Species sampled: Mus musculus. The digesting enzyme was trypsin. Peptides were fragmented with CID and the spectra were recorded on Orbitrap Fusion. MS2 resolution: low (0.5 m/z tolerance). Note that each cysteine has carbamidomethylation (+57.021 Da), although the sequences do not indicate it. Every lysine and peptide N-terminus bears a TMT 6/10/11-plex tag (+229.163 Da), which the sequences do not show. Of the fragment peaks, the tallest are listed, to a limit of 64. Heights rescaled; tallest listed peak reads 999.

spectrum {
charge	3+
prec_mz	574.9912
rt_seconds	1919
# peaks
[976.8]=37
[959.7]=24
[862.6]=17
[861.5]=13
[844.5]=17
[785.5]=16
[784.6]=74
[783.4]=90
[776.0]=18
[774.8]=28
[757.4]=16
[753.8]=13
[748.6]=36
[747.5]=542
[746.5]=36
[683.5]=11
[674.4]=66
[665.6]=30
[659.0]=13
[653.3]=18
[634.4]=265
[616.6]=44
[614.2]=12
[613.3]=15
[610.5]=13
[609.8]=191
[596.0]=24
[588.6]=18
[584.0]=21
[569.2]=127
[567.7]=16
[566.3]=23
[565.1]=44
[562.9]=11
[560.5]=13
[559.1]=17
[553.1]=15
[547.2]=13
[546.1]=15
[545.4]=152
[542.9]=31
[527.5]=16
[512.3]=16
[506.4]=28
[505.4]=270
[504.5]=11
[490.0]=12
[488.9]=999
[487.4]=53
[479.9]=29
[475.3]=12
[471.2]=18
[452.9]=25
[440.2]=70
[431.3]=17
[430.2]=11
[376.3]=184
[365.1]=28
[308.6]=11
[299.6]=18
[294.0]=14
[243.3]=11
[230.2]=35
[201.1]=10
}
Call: RLSSTSDIEEK
Estimated confidence: very strong, 99%
Modifications: only the fixed ones; Molecular formula: C67[13C]8H129N17[15N]2O26; Calculated monoisotopic mass: 1721.9565 Da; Backbone bonds with an ion: 4 of 10; Taxon: Mus musculus; Neutral mass: 1721.952 Da; Order not fixed by the main ion series: R1-D7
Fragment annotation:
- b(7)(2+), 488.9
- y(4), 747.5
- y(2), 505.4
- y(3), 634.4
- b(9)(2+), 609.8
- y(1), 376.3
- b(8)(2+), 545.4
- b(10)(2+), 674.4
- y(2)-H2O, 487.4
- y(3)-H2O, 616.6
- b(7), 976.8
- y(4) M+1, 748.6
- b(10)-H2O(2+), 665.6
- b(7)-H2O(2+), 479.9
- y(2) M+1, 506.4